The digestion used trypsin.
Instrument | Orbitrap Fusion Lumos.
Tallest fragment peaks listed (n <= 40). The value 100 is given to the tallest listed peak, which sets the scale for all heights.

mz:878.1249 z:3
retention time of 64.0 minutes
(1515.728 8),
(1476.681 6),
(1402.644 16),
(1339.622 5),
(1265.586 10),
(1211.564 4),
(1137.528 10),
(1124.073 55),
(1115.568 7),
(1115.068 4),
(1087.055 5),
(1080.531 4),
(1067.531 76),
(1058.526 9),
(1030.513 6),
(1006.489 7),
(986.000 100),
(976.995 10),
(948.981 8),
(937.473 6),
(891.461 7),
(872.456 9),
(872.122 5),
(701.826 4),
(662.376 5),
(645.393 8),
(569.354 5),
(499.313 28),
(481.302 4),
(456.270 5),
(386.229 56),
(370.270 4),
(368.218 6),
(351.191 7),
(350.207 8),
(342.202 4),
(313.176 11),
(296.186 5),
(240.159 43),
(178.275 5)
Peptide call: none found